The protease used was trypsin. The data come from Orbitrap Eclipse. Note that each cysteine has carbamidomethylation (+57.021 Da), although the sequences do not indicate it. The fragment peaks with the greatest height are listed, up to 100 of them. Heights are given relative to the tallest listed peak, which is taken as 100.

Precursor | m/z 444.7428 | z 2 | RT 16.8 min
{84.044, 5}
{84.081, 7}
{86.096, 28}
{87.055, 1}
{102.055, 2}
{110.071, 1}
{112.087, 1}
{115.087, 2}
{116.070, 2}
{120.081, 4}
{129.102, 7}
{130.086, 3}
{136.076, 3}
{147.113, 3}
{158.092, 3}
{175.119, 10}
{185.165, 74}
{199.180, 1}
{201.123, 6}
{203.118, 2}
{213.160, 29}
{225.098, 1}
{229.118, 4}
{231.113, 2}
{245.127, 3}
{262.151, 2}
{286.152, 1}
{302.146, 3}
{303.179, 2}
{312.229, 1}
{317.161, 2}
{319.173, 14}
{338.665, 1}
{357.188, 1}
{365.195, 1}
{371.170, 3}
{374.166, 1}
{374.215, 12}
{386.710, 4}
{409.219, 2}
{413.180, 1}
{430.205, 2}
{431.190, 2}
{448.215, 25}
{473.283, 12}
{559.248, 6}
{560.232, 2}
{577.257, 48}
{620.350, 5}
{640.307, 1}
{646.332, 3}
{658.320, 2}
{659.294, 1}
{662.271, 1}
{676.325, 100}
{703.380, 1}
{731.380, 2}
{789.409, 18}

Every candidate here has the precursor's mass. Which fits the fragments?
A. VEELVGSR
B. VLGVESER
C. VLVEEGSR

C, i.e. VLVEEGSR.

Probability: 0.99
Fragment ions: 84.044 (Imm-E-H2O); 86.096 (Imm-L/I); 102.055 (Imm-E); 112.087 (Imm-R-NH3); 158.092 (y1-NH3+); 175.119 (y1+); 185.165 (a2+); 201.123 (int(VE-CO)); 213.160 (b2+); 229.118 (int(VE)); 245.127 (y2-NH3+); 262.151 (y2+); 302.146 (y3-NH3+); 312.229 (b3+); 319.173 (y3+); 338.665 (y6++); 430.205 (y4-H2O+); 431.190 (y4-NH3+); 448.215 (y4+); 559.248 (y5-H2O+); 560.232 (y5-NH3+); 577.257 (y5+); 658.320 (y6-H2O+); 659.294 (y6-NH3+); 676.325 (y6+); 789.409 (y7+)